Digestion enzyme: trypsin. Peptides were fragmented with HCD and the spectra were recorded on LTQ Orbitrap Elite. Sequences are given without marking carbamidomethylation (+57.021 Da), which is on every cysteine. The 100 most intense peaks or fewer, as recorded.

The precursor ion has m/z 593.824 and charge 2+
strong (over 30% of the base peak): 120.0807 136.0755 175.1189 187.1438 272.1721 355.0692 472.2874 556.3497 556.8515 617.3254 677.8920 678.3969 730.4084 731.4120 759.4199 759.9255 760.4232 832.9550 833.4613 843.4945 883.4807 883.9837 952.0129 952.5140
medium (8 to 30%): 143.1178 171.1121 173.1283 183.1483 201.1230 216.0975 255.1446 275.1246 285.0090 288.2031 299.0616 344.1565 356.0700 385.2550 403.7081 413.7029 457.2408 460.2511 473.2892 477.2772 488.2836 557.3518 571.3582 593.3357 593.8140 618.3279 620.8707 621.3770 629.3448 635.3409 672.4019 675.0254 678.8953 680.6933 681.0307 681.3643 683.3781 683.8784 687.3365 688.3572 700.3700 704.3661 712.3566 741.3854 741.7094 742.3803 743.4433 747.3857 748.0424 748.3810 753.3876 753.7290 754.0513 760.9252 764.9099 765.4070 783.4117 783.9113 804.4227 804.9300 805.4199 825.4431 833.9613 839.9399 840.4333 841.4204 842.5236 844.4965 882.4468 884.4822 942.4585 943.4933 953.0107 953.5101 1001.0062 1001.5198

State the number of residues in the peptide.
The peptide has 11 residues.

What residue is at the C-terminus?
Arginine, symbol R.

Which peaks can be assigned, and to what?
175.1189: y(1) +R, 288.2031: y(2) +L, 488.2836: y(4) +EA, 617.3254: y(5) +E, 730.4084: y(6) +L, 843.4945: y(7) +L, 216.0975: b(3) +AGS, 344.1565: b(4) +Q, 457.2408: b(5) +L, 477.2772: y(8)-H2O²⁺, 618.3279: y(5) isotope, 731.4120: y(6) isotope, 844.4965: y(7) isotope

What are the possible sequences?
AGSQLLEEALR
P(correct): 99%

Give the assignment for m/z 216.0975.
The peak at m/z 216.0975 is the ion b(3), which here means the first 3 residues (AGS), charge 1+.